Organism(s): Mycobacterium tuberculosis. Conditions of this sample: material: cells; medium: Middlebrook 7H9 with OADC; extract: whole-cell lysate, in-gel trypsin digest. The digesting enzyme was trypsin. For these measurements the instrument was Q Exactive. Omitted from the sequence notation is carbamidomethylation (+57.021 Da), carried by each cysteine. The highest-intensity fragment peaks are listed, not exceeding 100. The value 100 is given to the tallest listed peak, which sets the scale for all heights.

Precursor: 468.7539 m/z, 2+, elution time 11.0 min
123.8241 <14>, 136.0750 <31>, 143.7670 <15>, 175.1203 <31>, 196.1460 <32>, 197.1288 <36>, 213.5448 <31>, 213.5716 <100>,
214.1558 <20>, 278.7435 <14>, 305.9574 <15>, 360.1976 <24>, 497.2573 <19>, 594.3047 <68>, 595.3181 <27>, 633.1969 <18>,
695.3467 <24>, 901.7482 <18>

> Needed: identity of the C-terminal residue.
Arginine (R).

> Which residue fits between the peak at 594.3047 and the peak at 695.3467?
It works out to 101.0420, which fits threonine (T) (residue mass 101.0477).

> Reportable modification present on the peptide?
Nope.

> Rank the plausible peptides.
QLTPHANR
Conf.: 99%
Could also be: none

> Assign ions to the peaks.
y1	175.12
a2	214.16
y3	360.20
y4	497.26
y5	594.30
y6	695.35

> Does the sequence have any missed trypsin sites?
None were missed.